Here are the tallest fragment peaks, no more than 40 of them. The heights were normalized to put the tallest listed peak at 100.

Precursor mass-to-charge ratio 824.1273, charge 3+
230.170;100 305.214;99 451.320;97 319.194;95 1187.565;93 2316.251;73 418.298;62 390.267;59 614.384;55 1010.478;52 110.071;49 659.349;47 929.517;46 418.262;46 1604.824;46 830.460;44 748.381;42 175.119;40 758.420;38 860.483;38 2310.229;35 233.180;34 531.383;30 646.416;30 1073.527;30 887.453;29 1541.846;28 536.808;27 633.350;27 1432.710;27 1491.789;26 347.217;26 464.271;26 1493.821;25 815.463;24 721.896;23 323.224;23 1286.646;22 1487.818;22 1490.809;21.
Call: [TMTpro]-NVDDFDK[TMTpro]VVTDYK[TMTpro] (prob. 99%)
Intensity explained: 29%; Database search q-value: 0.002; Taxon: Mus musculus; Precursor neutral mass: 2469.360 Da
Fragment matches: tag ion (305.214), y1 (451.320), y2 (614.384), b3 (633.350), b7++ (721.896), b4 (748.381), y4 (830.460), y5 (929.517), b6 (1010.478), b8 (1541.846)

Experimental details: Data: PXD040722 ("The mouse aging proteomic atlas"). Material from Mus musculus was analysed. Sample details: strain: C57BL/6J; genotype: wild type; mixed in run: ages 6, 15, 24 and 30 months. The proteins had been digested by trypsin. The experiment used Orbitrap Fusion Lumos as its mass spectrometer.